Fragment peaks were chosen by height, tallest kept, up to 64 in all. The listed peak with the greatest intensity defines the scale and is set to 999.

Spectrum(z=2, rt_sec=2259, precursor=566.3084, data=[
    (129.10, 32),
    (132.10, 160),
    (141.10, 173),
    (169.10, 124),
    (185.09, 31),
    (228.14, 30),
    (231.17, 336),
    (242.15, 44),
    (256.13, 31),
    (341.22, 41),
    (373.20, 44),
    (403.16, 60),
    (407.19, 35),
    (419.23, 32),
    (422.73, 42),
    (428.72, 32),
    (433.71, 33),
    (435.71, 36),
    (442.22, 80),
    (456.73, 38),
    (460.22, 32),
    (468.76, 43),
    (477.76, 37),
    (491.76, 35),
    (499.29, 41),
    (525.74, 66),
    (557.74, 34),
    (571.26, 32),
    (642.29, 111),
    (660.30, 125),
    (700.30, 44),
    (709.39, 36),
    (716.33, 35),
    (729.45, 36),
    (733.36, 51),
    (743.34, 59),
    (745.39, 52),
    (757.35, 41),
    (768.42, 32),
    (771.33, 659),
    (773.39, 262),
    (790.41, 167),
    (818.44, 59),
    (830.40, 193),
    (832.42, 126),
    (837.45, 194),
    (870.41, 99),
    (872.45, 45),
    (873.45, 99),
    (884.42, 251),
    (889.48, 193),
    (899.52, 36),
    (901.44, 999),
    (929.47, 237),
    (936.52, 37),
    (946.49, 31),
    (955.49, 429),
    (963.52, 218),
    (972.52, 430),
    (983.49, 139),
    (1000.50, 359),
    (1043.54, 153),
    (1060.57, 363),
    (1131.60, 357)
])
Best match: APSM[Oxidation]KELQVL
Chance of being right: 99%
Modifications: oxidation on M4 | Monoisotopic mass: 1130.6005 Da | Precursor mass error: +1.5 ppm | Explained intensity: 65% | Source protein: Xaa-Arg dipeptidase (PM20D2, Q8IYS1) | Taxon: Homo sapiens | Neutral mass: 1130.602 Da | Order taken from the database: K5-E6
Fragment matches:
  132.10 y1
  141.10 a2
  169.10 b2
  185.09 internal-PS
  228.14 a3
  231.17 y2
  242.15 internal-LQ
  256.13 b3
  341.22 y3-H2O
  403.16 b4
  442.22 b8-H2O++
  460.22 internal-PSM[Oxidation]K
  491.76 b9-H2O++
  499.29 internal-KELQ
  642.29 b6-H2O
  660.30 b6
  709.39 b7-CH4SO
  729.45 y6
  745.39 a7
  773.39 b7
  837.45 b8-CH4SO
  873.45 a8
  884.42 b8-NH3
  899.52 y8-CH4SO
  901.44 b8
  936.52 b9-CH4SO
  946.49 y8-NH3
  963.52 y8
  972.52 a9
  983.49 b9-NH3
  1000.50 b9
  1043.54 y9-NH3
  1060.57 y9
  1131.60 precursor

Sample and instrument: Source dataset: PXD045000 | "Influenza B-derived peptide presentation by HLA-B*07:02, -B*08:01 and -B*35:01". Origin (species): Homo sapiens. The sample: strain: C1R.B*07:02; material: B-lymphoblastoid cells; genotype: transfected with HLA-B*07:02; treatment: uninfected; extract: HLA class I peptides immunopurified with W6/32 antibody; fraction: pool 2. Which protease was used? None; the peptides were measured undigested. Instrument: Q Exactive.